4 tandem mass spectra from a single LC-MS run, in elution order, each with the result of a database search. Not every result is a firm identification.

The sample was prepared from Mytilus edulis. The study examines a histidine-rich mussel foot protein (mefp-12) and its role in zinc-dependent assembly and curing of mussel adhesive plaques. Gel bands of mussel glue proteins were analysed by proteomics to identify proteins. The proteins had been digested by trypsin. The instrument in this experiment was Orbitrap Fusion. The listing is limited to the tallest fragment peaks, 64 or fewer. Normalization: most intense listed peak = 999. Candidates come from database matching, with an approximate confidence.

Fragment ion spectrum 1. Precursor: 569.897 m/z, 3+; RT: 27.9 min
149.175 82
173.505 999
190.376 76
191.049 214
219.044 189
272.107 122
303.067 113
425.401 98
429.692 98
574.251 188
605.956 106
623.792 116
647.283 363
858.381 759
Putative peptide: C(+58.01)GENVC(+58.01)KPNPC(+58.01)QNK
Estimated confidence: very likely, 90%
Theoretical neutral mass: 1706.6698 Da; Matched intensity: 51%; Backbone bonds with an ion: 4 of 13; Order taken from the database: C1-G2, E3-V5, C6-K7, P8-N9, P10-K14
Labelled peaks:
ion	m/z
a2	191.049
b2	219.044
y7^2+	429.692
y9^2+	574.251
y5	647.283
y7	858.381

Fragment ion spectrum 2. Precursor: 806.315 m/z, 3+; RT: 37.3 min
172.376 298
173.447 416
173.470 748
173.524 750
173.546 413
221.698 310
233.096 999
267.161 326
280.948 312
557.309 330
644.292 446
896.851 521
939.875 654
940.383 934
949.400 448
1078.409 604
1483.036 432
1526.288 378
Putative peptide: C(+58.01)VGGYSGPTC(+58.01)QENAC(+58.01)KPNPC(+58.01)R picked at isotope +1
Estimated confidence: toss-up, 60%
Labelled peaks:
ion	m/z
a2	233.096
y5	644.292
y16^2+	939.875
y16^2+ M+1	940.383
y19^2+	1078.409

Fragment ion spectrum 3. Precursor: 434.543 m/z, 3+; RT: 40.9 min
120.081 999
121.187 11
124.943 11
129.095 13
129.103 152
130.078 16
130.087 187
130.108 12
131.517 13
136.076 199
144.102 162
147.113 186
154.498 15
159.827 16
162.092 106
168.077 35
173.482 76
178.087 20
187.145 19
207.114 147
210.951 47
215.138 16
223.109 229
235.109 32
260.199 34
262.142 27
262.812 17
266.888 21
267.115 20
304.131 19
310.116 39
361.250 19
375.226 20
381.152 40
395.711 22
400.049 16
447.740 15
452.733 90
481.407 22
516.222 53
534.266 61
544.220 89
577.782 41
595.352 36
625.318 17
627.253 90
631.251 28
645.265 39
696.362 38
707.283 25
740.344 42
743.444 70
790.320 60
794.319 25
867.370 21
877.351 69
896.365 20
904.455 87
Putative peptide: FSYGGHT(+27.99)YTLK
Estimated confidence: likely, 75%
Not ruled out: FSYGGHTYT(+27.99)LK (long shot, 10%)
The site of the modification is ambiguous.
Labelled peaks for the first candidate:
ion	m/z
imm F	120.081
y1-H2O	129.103
y1-NH3	130.087
imm Y	136.076
y1	147.113
int TL-CO	187.145
a2	207.114
int TL	215.138
b2	235.109
y2	260.199
y3	361.250
int GGHT(+27.99)	381.152
y6^2+	395.711
y8^2+	452.733
y9^2+	534.266
y10^2+	577.782
y8	904.455

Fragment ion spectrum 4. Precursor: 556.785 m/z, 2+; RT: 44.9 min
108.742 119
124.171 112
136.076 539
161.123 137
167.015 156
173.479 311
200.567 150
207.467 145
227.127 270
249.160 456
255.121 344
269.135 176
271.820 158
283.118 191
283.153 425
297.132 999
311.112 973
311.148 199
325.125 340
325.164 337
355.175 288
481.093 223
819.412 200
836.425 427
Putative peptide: none found